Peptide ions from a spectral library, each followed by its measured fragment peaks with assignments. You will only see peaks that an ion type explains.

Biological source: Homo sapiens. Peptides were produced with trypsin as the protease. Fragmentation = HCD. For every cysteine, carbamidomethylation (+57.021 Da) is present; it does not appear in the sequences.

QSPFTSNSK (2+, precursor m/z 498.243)
101.071 37 a(1)
129.102 85 y(1)-H2O
130.086 29 y(1)-NH3
147.113 42 y(1)
188.103 238 a(2)
198.087 385 b(2)-H2O
199.071 96 b(2)-NH3
216.098 256 b(2)
217.134 167 int(PF-CO)
234.144 51 y(2)
245.128 50 int(PF)
296.123 145 b(3)-NH3
381.692 180 y(7)-H2O 2+
390.697 627 y(7) 2+
435.218 164 y(4)
489.237 939 parent-H2O 2+
536.267 559 y(5)
634.284 30 int(PFTSNS)
683.335 271 y(6)
762.377 34 y(7)-H2O
780.388 999 y(7)
867.419 37 y(8)
Est. probability: 0.99

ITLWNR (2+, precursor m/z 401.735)
159.094 55 immonium W
175.121 174 y(1)
187.146 420 a(2)
197.131 71 b(2)-H2O
215.142 151 b(2)
272.137 77 y(2)-NH3
289.163 42 y(2)
475.247 375 y(3)
571.303 44 y(4)-NH3
588.331 939 y(4)
689.379 999 y(5)
Est. probability: 0.99